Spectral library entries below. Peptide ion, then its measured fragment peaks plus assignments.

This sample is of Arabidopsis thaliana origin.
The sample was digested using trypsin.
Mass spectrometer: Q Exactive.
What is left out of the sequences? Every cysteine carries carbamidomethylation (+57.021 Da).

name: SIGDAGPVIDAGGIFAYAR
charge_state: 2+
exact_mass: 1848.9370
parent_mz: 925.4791
masses: [408.194, 447.261, 480.255, 483.219, 497.235, 553.291, 580.270, 605.294, 610.316, 627.327, 633.332, 662.330, 675.365, 679.348, 690.357, 697.365, 740.414, 777.394, 797.432, 828.272, 854.454, 890.477, 916.476, 1040.518, 1153.603, 1201.686, 1252.674, 1349.727, 1406.744, 1477.790, 1649.826]
heights: [5, 3, 4, 4, 4, 2, 2, 8, 3, 10, 4, 2, 10, 3, 6, 2, 2, 18, 6, 3, 25, 9, 3, 96, 79, 7, 13, 100, 95, 22, 23]
annotation: [null, null, "y4+", "b6-H2O+", null, null, "b7-H2O+", null, null, "y5+", null, null, "y13++", "b8-H2O+", null, null, "y6+", null, "y7+", null, "y8+", null, "precursor-H2O++", "y10+", "y11+", null, "y12+", "y13+", "y14+", "y15+", "y17+"]
ID confidence: 0.99

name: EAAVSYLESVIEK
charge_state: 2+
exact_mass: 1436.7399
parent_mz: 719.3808
masses: [325.181, 389.250, 443.199, 488.312, 493.230, 542.272, 575.344, 661.325, 679.330, 689.335, 704.391, 804.361, 817.468, 905.419, 980.534, 992.445, 1067.564, 1166.632, 1237.669]
heights: [9, 10, 13, 3, 2, 8, 14, 6, 4, 15, 16, 11, 24, 5, 27, 15, 100, 19, 16]
annotation: [null, null, null, "y4+", "internal-SYLE", null, "y5+", null, null, null, "y6+", null, "y7+", null, "y8+", null, "y9+", "y10+", "y11+"]
ID confidence: 0.99